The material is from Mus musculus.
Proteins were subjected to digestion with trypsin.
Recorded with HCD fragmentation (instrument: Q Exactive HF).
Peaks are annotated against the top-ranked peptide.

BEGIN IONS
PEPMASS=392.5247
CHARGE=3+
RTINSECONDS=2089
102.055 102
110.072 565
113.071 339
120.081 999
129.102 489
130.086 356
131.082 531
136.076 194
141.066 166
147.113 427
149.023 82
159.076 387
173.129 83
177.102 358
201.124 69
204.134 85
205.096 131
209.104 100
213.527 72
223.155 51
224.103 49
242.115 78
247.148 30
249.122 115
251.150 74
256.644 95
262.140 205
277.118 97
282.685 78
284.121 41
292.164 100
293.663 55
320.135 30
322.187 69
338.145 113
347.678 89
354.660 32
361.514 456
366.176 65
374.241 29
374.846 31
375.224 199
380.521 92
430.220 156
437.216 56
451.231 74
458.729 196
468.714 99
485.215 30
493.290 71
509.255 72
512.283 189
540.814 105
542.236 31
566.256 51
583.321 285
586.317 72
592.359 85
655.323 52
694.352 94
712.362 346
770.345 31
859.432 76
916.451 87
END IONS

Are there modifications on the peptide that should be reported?
None.

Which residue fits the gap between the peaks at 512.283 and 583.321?
The two peaks differ by 71.038; this matches alanine (A), residue mass 71.037.

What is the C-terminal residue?
Lysine (K).

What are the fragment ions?
147.11 -> y1, 262.14 -> y2, 375.22 -> y3, 512.28 -> y4, 256.64 -> y4++, 583.32 -> y5, 292.16 -> y5++, 712.36 -> y6, 859.43 -> y7, 430.22 -> y7++, 916.45 -> y8, 458.73 -> y8++, 509.26 -> y9++, 159.08 -> b2, 129.10 -> y1-H2O, 130.09 -> y1-NH3, 694.35 -> y6-H2O, 347.68 -> y6-H2O++, 141.07 -> b2-H2O, 242.12 -> b3-H2O, 131.08 -> a2, 177.10 -> internal GF-CO, 205.10 -> internal GF, 209.10 -> internal AH, 223.16 -> internal HI-CO, 249.12 -> internal FE-CO, 251.15 -> internal HI, 277.12 -> internal FE, 320.14 -> internal EAH-H2O, 322.19 -> internal AHI, 338.15 -> internal EAH, 366.18 -> internal HID, 437.22 -> internal AHID, 451.23 -> internal EAHI, 485.22 -> internal FEAH, 102.06 -> E immonium, 110.07 -> H immonium, 120.08 -> F immonium

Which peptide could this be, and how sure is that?
  GTTGFEAHIDK, fairly high

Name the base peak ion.
The annotation at m/z 120.081 is F immonium, which stands for the immonium ion of phenylalanine.